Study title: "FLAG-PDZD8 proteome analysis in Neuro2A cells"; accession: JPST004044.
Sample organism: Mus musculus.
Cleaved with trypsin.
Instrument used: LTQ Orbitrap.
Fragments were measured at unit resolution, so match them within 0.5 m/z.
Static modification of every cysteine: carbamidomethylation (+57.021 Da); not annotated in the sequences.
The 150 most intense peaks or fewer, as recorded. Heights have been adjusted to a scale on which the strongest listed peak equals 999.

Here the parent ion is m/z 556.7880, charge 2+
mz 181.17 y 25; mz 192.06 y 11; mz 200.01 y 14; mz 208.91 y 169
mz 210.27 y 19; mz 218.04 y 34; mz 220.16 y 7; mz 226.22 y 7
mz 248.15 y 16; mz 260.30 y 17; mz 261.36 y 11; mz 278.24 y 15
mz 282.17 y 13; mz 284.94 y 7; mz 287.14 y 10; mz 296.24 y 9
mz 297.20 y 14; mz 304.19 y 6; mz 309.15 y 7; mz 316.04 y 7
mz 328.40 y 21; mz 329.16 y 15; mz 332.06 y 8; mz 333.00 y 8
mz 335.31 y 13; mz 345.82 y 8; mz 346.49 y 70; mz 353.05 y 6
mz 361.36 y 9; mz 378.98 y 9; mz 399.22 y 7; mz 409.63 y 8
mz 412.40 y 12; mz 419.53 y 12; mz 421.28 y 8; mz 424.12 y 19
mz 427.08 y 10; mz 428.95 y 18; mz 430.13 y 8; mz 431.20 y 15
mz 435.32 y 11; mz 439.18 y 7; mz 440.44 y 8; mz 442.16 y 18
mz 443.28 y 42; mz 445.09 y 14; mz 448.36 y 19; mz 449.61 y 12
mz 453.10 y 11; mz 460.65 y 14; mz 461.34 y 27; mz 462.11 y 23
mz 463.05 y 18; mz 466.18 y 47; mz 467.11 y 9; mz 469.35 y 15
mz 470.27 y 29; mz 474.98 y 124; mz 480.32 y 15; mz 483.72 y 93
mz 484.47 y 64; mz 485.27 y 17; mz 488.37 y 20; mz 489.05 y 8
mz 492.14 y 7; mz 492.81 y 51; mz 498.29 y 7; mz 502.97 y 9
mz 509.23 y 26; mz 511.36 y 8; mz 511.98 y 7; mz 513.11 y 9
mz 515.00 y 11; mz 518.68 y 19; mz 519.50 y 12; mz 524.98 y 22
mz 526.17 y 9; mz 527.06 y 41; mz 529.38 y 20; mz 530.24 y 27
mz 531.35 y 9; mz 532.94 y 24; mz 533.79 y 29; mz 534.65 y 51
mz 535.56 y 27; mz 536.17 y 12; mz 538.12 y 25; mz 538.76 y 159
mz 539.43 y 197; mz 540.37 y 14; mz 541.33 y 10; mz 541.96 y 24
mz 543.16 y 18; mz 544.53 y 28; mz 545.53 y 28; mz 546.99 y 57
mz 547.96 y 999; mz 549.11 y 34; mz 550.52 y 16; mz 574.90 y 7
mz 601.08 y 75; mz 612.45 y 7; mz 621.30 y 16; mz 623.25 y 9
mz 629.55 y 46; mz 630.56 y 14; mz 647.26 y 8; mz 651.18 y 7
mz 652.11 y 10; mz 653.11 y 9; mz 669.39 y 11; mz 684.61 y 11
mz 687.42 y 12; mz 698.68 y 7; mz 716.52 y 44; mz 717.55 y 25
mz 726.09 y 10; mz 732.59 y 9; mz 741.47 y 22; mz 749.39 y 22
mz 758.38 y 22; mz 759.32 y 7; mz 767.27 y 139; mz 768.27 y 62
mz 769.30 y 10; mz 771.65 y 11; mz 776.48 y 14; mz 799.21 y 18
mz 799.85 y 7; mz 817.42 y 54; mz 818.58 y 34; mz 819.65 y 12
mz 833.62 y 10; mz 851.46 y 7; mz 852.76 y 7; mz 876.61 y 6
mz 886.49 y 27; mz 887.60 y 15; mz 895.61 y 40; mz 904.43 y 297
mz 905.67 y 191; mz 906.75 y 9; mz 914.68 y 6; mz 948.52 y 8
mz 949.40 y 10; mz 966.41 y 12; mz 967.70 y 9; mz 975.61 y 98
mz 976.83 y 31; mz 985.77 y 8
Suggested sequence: HASTSPADKAK
Certainty: confident, 99%
PTMs: none; Monoisotopic mass: 1111.5622 Da; Share of listed intensity explained: 51%; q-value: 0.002; From protein: E3 ubiquitin-protein ligase UBR4 (Ubr4, A2AN08); Species: Mus musculus; Measured neutral mass: 1111.561 Da; Stretches of unproven order: P6-A7
Peak annotations: 547.96 prec-H2O++ | 904.43 y9 | 208.91 b2 | 767.27 b8 | 474.98 b10-H2O++ | 975.61 y10 | 483.72 b10++ | 346.49 y3 | 768.27 b8 isotope | 817.42 y8 | 466.18 b5-H2O | 629.55 y6 | 716.52 y7 | 443.28 y4-H2O | 895.61 b9 | 818.58 y8 isotope | 461.34 y4 | 886.49 y9-H2O | 717.55 y7 isotope | 181.17 a2 | 749.39 b8-H2O | 328.40 y3-H2O | 887.60 y9-H2O isotope | 630.56 y6 isotope | 467.11 b5-H2O isotope